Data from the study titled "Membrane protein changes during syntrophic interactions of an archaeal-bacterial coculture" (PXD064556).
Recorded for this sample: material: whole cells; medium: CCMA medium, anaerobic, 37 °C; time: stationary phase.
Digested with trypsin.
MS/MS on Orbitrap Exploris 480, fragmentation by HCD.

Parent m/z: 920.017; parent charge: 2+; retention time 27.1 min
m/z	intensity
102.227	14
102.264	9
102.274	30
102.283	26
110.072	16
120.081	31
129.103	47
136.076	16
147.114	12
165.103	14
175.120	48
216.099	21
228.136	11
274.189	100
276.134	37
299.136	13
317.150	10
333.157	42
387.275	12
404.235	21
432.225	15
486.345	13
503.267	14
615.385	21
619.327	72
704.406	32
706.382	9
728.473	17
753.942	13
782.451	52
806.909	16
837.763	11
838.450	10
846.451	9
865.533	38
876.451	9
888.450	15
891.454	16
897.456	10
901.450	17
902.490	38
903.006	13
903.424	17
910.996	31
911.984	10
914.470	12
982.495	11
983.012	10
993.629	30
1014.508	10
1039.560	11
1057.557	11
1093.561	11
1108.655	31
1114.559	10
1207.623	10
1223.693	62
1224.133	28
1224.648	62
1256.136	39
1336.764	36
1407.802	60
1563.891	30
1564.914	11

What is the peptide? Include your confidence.
FQGVAIDDKHIEVIVR (almost certain)

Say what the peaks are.
110.07 is immonium H, 120.08 is immonium F, 175.12 is y1, 228.14 is internal-GVA, 274.19 is y2, 276.13 is b2, 333.16 is b3, 387.28 is y3, 404.24 is a4, 432.23 is b4, 486.35 is y4, 503.27 is b5, 615.39 is y5, 704.41 is y12++, 728.47 is y6, 753.94 is y13++, 782.45 is y14++, 865.53 is y7, 911.00 is precursor-H2O++, 993.63 is y8, 1093.56 is b10-H2O, 1108.66 is y9, 1207.62 is b11-NH3, 1223.69 is y10, 1224.65 is b11, 1336.76 is y11, 1407.80 is y12, 1563.89 is y14

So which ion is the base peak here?
Identity of m/z 274.189: y2 - the last 2 residues (VR), charge 1+.

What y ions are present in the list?
y1, y2, y3, y4, y5, y6, y7, y8, y9, y10, y11, y12, y13 and y14.